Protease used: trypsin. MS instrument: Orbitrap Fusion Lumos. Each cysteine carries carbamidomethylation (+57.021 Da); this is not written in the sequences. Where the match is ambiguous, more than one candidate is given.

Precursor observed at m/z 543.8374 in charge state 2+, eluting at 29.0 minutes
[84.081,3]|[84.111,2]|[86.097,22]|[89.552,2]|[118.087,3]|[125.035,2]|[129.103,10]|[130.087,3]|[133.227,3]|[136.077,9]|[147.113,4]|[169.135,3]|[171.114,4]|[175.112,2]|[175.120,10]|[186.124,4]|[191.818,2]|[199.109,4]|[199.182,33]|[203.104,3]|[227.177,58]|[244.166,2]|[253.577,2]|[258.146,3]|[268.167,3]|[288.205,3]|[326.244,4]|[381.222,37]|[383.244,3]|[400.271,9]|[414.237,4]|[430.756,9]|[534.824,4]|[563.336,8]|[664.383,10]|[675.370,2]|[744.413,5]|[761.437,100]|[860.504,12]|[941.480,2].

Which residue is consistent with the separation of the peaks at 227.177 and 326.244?
The distance between the peaks is 99.067, which fits the residue mass of valine (V), 99.068.

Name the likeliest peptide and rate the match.
LLVPTYPKR
Probability: 0.99

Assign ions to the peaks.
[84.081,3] [imm(K-NH3)]|[84.111,2] [?]|[86.097,22] [imm(L/I)]|[89.552,2] [?]|[118.087,3] [?]|[125.035,2] [?]|[129.103,10] [?]|[130.087,3] [?]|[133.227,3] [?]|[136.077,9] [imm(Y)]|[147.113,4] [?]|[169.135,3] [?]|[171.114,4] [int(PT-CO)]|[175.112,2] [?]|[175.120,10] [y1]|[186.124,4] [?]|[191.818,2] [?]|[199.109,4] [int(PT)]|[199.182,33] [a2]|[203.104,3] [?]|[227.177,58] [b2]|[244.166,2] [?]|[253.577,2] [?]|[258.146,3] [?]|[268.167,3] [?]|[288.205,3] [?]|[326.244,4] [b3]|[381.222,37] [y6++]|[383.244,3] [y3-NH3]|[400.271,9] [y3]|[414.237,4] [?]|[430.756,9] [y7++]|[534.824,4] [?]|[563.336,8] [y4]|[664.383,10] [y5]|[675.370,2] [?]|[744.413,5] [y6-NH3]|[761.437,100] [y6]|[860.504,12] [y7]|[941.480,2] [?].

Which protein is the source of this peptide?
Type IX secretion system protein PorV domain-containing protein (CTM53_03935, A0A2G9IGI5), residues 258 to 266 (shared; other genes: 9).

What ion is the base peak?
The ion y6 accounts for m/z 761.437: the last 6 residues (PTYPKR), charge 1+.